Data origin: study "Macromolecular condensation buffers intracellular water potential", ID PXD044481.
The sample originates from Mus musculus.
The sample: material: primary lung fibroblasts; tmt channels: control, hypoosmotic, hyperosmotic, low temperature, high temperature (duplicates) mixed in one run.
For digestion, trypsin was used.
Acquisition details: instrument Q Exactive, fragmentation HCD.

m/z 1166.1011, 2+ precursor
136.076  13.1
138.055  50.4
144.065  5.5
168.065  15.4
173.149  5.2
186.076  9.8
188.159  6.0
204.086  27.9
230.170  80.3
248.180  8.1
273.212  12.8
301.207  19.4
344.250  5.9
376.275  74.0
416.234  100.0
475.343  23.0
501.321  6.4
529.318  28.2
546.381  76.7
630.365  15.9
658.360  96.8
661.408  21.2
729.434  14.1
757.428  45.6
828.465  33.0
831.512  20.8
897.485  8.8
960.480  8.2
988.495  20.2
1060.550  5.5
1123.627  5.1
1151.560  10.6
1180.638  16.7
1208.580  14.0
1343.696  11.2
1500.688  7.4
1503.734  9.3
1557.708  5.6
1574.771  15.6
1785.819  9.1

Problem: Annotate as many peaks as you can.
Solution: 376.28 y1, 475.34 y2, 546.38 y3, 661.41 y4, 831.51 y6, 1123.63 y8, 1180.64 y9, 1343.70 y10, 1503.73 y11, 1574.77 y12, 301.21 b1, 416.23 b2, 529.32 b3, 658.36 b4, 757.43 b5, 828.47 b6, 988.50 b7, 1151.56 b8, 1208.58 b9, 1500.69 b11, 1557.71 b12, 1785.82 b14, 273.21 a1, 501.32 a3, 630.37 a4, 729.43 a5, 136.08 Imm-Y, 230.17 intact tag

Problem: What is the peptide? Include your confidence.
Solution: (tmt)-ADIEVAC(cam)YGYEGIDAVK(tmt)
Estimated probability: 0.99

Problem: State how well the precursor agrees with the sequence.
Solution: m/z (calc) = 1166.1008; error = +0.3 ppm.